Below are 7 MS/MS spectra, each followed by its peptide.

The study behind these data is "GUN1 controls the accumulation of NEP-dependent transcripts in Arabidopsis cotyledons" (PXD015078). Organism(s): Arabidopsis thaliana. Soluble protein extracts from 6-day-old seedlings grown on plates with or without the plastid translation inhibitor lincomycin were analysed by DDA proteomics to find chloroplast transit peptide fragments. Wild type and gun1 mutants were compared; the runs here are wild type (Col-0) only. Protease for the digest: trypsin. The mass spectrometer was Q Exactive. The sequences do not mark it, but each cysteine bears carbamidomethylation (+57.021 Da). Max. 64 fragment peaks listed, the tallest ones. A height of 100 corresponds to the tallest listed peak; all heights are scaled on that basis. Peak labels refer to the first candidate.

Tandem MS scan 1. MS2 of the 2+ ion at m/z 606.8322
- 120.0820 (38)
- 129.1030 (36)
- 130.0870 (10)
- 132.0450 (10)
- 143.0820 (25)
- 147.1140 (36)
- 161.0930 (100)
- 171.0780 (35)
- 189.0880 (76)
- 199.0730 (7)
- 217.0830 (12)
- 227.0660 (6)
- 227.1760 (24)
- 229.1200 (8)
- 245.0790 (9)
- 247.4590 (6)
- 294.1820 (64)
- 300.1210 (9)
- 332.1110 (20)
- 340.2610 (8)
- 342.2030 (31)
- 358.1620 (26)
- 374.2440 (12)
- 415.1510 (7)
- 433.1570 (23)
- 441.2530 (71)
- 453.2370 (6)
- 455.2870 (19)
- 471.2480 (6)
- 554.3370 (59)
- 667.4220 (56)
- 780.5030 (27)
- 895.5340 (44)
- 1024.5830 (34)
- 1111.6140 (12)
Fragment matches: y1 147.1140, y2 294.1820, y3 441.2530, y4 554.3370, y5 667.4220, y6 780.5030, y7 895.5340, y8 1024.5830, y9 1111.6140, b2 189.0880, b4 433.1570, y1-H2O 129.1030, y1-NH3 130.0870, b2-H2O 171.0780, b3-H2O 300.1210, b4-H2O 415.1510, a2 161.0930, int(SE-H2O) 199.0730, int(SE) 217.0830, int(ED-H2O) 227.0660, int(IL) 227.1760, int(DI) 229.1200, int(ED) 245.0790, int(SED) 332.1110, int(ILL) 340.2610, int(DIL) 342.2030, int(EDI) 358.1620, int(LLF) 374.2440, int(DILL) 455.2870, int(EDIL) 471.2480, F immonium 120.0820
Ranking:
  TSEDILLFFK, very strong
Formula: C58H89N11O17; Residues whose order the peaks leave open: none

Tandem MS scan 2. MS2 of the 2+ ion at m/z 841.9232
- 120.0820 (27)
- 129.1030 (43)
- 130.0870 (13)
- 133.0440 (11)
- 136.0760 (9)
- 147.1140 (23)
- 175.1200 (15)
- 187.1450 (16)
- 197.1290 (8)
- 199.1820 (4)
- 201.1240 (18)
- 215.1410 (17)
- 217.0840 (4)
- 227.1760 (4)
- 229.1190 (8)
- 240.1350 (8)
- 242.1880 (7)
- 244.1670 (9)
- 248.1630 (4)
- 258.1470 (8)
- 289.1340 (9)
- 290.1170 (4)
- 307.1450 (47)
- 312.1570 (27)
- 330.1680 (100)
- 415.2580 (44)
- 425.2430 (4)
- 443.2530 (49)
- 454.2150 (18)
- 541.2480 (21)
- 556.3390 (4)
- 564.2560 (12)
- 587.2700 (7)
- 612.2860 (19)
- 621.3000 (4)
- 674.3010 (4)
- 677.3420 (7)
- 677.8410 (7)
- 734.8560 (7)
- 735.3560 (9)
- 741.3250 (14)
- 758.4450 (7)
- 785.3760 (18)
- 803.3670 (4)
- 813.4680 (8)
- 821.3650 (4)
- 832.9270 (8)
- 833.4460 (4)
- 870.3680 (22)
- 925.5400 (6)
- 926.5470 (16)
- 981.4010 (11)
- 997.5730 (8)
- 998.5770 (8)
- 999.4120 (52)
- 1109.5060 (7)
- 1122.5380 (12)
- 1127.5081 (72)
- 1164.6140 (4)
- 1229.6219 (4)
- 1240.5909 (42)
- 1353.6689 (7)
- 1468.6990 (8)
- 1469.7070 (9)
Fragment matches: y1 147.1140, y2 307.1450, y3 454.2150, y4 541.2480, y5 612.2860, y6 741.3250, y7 870.3680, y8 999.4120, y9 1127.5081, y9²⁺ 564.2560, y10 1240.5909, y11 1353.6689, y11²⁺ 677.3420, y12 1468.6990, y12²⁺ 734.8560, y13²⁺ 785.3760, b2 215.1410, b3 330.1680, b4 443.2530, b5 556.3390, b7 813.4680, b11 1229.6219, y1-H2O 129.1030, y1-NH3 130.0870, y2-H2O 289.1340, y2-NH3 290.1170, y8-H2O 981.4010, y9-H2O 1109.5060, b2-H2O 197.1290, b3-H2O 312.1570, b4-H2O 425.2430, a2 187.1450, a4 415.2580, parent-H2O²⁺ 832.9270, int(II-CO) 199.1820, int(DI-CO) 201.1240, int(TD) 217.0840, int(II) 227.1760, int(DI) 229.1190, int(KE-H2O) 240.1350, int(IK) 242.1880, int(KE) 258.1470, F immonium 120.0820, C(cam) immonium 133.0440, y11²⁺ M+1 677.8410, y12²⁺ M+1 735.3560, y12 M+1 1469.7070
Ranking:
  ITDIIKEEEASFCK, very strong
Formula: C73H119N17O26S; Residues whose order the peaks leave open: none

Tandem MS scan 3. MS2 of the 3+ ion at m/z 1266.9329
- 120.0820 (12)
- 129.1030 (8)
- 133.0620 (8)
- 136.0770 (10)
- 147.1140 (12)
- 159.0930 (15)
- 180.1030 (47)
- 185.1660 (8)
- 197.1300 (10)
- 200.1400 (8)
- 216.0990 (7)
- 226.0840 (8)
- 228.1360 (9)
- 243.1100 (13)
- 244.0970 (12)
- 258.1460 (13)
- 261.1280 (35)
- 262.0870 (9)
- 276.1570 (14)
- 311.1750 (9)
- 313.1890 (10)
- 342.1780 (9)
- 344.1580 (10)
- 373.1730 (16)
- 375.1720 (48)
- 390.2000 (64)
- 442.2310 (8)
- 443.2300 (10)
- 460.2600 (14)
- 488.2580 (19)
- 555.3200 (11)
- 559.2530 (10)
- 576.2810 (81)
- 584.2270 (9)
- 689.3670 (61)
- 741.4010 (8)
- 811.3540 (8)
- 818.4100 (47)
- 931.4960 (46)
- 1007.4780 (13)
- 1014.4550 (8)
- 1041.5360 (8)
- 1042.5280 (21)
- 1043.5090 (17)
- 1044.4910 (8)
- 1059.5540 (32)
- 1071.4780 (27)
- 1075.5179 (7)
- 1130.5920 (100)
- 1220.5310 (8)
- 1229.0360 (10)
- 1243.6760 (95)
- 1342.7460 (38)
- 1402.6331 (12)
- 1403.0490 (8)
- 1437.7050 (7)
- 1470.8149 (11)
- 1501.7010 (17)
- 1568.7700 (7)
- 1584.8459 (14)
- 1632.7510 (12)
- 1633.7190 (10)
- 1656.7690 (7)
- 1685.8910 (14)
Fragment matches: y1 147.1140, y2 276.1570, y3 390.2000, y4 576.2810, y5 689.3670, y6 818.4100, y7 931.4960, y8 1059.5540, y9 1130.5920, y10 1243.6760, y11 1342.7460, y12 1470.8149, y13 1584.8459, y14 1685.8910, b2 261.1280, b3 375.1720, b4 488.2580, b10 1071.4780, b13 1402.6331, b14 1501.7010, b15 1632.7510, b22²⁺ 1229.0360, y1-H2O 129.1030, y2-H2O 258.1460, y3-NH3 373.1730, y4-NH3 559.2530, y8-H2O 1041.5360, y8-NH3 1042.5280, y18-NH3²⁺ 1075.5179, b2-CH4SO 197.1300, b3-CH4SO 311.1750, b10-CH4SO 1007.4780, b14-CH4SO 1437.7050, b22-NH3²⁺ 1220.5310, a4 460.2600, int(NL-CO) 200.1400, int(TN) 216.0990, int(NL) 228.1360, int(NQ) 243.1100, int(M[+15.9949]N) 262.0870, int(IAQ) 313.1890, int(NQV) 342.1780, int(TNQ) 344.1580, int(AQLE) 442.2310, int(TNQV) 443.2300, F immonium 120.0820, W immonium 159.0930
Ranking:
  LM[+15.9949]NLGCATGHPSFVMSCSFTNQVIAQLELWNEK, very strong
Formula: C165H256N44O51S4; Residues whose order the peaks leave open: L1-M2, G5-H10, P11-F13, S16-F19

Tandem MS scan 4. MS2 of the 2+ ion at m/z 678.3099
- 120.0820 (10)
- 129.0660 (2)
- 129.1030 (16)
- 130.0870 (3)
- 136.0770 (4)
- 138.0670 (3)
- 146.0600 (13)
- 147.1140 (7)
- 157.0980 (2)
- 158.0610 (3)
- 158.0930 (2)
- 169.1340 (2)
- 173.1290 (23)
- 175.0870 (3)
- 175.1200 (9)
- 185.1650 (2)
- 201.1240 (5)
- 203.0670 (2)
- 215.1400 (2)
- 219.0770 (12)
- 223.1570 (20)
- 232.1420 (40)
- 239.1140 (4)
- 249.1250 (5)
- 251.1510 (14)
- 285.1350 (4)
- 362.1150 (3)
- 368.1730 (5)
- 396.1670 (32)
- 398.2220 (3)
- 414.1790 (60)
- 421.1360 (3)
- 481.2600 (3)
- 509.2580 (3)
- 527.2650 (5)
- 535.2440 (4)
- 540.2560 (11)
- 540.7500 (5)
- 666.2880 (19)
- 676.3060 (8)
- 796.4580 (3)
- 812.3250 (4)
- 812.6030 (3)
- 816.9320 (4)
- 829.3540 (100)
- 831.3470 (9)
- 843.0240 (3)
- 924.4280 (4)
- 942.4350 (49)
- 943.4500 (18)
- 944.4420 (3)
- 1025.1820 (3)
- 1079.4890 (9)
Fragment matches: y1 175.1200, y2 232.1420, y5 535.2440, y6 666.2880, y7 829.3540, y8 942.4350, y9 1079.4890, y9²⁺ 540.2560, b3 414.1790, b4 527.2650, y1-NH3 158.0930, y7-NH3 812.3250, y8-H2O 924.4280, b3-H2O 396.1670, b4-H2O 509.2580, a2 249.1250, int(SD) 203.0670, int(HI-CO) 223.1570, int(HI) 251.1510, int(FH) 285.1350, int(FHI) 398.2220, F immonium 120.0820, Y immonium 136.0770
Ranking:
  EFHIYMTSDGR, very strong
Formula: C59H86N16O19S; Residues whose order the peaks leave open: E1-F2, T7-D9

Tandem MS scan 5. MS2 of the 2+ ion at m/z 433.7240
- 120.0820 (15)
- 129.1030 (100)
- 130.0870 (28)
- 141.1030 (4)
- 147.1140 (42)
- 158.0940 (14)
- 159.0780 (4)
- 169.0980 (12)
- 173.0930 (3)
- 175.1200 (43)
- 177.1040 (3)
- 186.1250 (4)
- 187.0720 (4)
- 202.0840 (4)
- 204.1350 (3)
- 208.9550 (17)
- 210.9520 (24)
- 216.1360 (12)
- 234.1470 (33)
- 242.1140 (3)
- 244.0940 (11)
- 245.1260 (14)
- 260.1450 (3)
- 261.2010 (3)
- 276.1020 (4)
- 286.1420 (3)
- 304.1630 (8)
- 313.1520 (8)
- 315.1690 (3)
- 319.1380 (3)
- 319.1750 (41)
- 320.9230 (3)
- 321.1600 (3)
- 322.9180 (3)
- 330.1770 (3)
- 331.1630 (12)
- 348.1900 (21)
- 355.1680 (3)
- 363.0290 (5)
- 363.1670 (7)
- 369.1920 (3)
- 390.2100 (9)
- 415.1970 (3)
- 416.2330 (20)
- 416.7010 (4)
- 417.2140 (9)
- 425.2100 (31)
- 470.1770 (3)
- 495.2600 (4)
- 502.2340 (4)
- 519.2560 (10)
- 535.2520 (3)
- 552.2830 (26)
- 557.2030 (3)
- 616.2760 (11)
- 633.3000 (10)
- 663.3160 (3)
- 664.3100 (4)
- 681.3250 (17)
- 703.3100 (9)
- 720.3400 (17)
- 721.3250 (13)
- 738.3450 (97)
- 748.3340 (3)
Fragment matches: y1 147.1140, y2 234.1470, y3 348.1900, y4 495.2600, y5 552.2830, y6 681.3250, y7 738.3450, b2 186.1250, b3 315.1690, b5 519.2560, b6 633.3000, b7 720.3400, y1-H2O 129.1030, y1-NH3 130.0870, y2-H2O 216.1360, y3-H2O 330.1770, y3-NH3 331.1630, y5-NH3 535.2520, y6-H2O 663.3160, y7-NH3 721.3250, b2-NH3 169.0980, b4-NH3 355.1680, b5-NH3 502.2340, b6-NH3 616.2760, b7-NH3 703.3100, parent-NH3²⁺ 425.2100, int(GE-CO) 159.0780, int(GE) 187.0720, int(NS) 202.0840, int(GEG) 244.0940, F immonium 120.0820
Ranking:
  KGEGFNSK, very strong
Formula: C37H59N11O13; Residues whose order the peaks leave open: none

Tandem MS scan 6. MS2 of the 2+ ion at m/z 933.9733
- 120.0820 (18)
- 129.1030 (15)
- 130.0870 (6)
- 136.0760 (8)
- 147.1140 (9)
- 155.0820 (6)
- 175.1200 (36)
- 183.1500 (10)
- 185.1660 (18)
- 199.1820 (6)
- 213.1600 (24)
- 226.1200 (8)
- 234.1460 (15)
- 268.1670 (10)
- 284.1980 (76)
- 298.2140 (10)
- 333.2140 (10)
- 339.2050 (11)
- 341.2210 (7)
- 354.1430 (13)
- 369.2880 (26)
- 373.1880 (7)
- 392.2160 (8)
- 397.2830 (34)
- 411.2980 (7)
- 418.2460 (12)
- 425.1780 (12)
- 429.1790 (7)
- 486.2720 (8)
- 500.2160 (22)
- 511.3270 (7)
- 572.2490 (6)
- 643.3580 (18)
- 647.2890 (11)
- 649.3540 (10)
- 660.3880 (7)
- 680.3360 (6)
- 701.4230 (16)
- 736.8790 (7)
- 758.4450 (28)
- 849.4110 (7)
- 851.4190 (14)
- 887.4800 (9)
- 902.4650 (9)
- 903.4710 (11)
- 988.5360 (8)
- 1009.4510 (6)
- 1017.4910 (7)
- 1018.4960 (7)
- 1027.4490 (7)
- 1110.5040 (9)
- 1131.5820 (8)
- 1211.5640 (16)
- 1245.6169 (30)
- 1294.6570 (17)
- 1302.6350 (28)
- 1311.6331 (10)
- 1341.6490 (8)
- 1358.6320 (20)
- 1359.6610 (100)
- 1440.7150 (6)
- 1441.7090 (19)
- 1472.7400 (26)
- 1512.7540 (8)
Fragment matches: y1 147.1140, y4 392.2160, y7 649.3540, y9 851.4190, y12 1211.5640, y13 1358.6320, b3 268.1670, y1-H2O 129.1030, y1-NH3 130.0870, F immonium 120.0820
Ranking:
  LGPLQFTCVSDGSISSAK, strong
Formula: C80H131N21O28S; Source protein: Probable histone-arginine methyltransferase 1.4 (PRMT14, A3KPF2); Residues whose order the peaks leave open: L1-P3, L4-Q5, T7-V9, S10-D11, G12-I14, S15-A17

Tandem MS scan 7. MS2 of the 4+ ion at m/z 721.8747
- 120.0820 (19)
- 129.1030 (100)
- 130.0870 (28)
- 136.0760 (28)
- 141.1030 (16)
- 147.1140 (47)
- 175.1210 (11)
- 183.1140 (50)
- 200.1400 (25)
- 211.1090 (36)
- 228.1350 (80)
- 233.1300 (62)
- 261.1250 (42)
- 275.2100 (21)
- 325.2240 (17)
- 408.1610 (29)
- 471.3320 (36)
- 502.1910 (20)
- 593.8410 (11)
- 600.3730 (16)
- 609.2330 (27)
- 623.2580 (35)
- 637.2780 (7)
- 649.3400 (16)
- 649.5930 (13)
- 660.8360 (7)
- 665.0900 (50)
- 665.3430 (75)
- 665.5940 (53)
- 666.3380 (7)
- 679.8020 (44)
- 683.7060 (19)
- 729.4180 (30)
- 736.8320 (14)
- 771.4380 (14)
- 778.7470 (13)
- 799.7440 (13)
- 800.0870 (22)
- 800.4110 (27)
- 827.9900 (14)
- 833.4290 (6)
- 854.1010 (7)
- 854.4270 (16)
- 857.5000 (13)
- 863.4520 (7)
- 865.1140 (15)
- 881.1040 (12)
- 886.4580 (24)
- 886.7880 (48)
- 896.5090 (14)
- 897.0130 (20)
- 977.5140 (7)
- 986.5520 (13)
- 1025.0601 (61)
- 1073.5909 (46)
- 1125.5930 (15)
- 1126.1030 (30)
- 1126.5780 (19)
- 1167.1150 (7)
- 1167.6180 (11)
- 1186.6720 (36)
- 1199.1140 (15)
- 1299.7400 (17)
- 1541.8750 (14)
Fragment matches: y1 147.1140, y2 275.2100, y4 471.3320, y5 600.3730, y6 729.4180, y7 857.5000, y8 986.5520, y9 1073.5909, y10 1186.6720, y10²⁺ 593.8410, y11 1299.7400, y13 1541.8750, y13²⁺ 771.4380, y14²⁺ 827.9900, y15²⁺ 896.5090, y17²⁺ 1025.0601, y17³⁺ 683.7060, y19²⁺ 1125.5930, y20²⁺ 1199.1140, y20³⁺ 799.7440, y21³⁺ 854.1010, y22³⁺ 886.4580, y22⁴⁺ 665.0900, b2 228.1350, b12²⁺ 736.8320, y1-H2O 129.1030, y1-NH3 130.0870, y20-CH4SO²⁺ 1167.1150, b2-NH3 211.1090, a2 200.1400, int(PY-CO) 233.1300, int(PY) 261.1250, int(PVK) 325.2240, int(PYM[+15.9949]) 408.1610, int(PYM[+15.9949]SN) 609.2330, int(PCHIE) 637.2780, Y immonium 136.0760, y22⁴⁺ M+1 665.3430, y22⁴⁺ M+2 665.5940, y22³⁺ M+1 886.7880, y15²⁺ M+1 897.0130, y19²⁺ M+1 1126.1030, y20-CH4SO²⁺ M+1 1167.6180
Ranking:
  INPYM[+15.9949]SNPCHIELILSEKEEPVKK, very strong
Formula: C127H206N32O40S2; Residues whose order the peaks leave open: I1-N2, S6-N7, P8-C9, P21-V22